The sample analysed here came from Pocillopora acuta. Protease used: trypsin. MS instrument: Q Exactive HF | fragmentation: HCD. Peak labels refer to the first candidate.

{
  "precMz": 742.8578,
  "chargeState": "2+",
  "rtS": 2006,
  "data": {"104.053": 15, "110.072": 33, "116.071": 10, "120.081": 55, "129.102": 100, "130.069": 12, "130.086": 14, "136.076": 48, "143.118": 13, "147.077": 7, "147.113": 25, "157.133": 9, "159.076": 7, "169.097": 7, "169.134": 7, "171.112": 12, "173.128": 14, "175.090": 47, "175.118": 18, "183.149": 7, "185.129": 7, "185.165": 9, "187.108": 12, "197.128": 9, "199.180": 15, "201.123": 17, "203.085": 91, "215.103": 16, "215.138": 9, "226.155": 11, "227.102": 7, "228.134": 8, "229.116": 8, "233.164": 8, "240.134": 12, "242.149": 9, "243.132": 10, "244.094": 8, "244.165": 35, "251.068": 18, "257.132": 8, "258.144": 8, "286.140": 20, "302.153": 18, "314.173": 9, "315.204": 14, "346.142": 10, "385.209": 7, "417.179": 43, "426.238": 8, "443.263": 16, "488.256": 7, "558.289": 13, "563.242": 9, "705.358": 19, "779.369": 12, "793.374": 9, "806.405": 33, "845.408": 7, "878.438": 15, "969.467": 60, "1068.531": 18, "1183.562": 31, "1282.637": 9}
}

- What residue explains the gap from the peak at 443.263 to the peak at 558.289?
  A residue mass of 115.027, that of aspartate (D), matches the observed gap of 115.026.

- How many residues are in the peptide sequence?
  It has 13 residues.

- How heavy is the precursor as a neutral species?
  The calculation (m/z − 1.00728) × 2 returns 1483.701 Da.

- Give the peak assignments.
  {"y1": 147.113, "y2": 244.165, "y3": 315.204, "y4": 443.263, "y5": 558.289, "y6": 705.358, "y7": 806.405, "y8": 969.467, "y9": 1068.531, "y10": 1183.562, "y11": 1282.637, "b2": 203.085, "b3": 302.153, "b4": 417.179, "y1-H2O": 129.102, "y1-NH3": 130.086, "y2-H2O": 226.155, "y4-NH3": 426.238, "a2": 175.090, "int AV-CO": 143.118, "int AP": 169.097, "int AV": 171.112, "int VD-CO": 187.108, "int VD": 215.103, "int DQ": 244.094, "int AVD": 286.140, "int VDV": 314.173, "int AVDV": 385.209, "imm M": 104.053, "imm F": 120.081, "imm Y": 136.076}

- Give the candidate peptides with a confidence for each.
  MAVDVYTFDQAPK
Estimated probability: 0.99
Could also be: n/a

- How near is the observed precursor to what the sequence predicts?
  Calculated m/z: 742.8581; error: -0.5 ppm.

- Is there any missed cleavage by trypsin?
  It has none.

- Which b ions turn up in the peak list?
  b2, b3 and b4.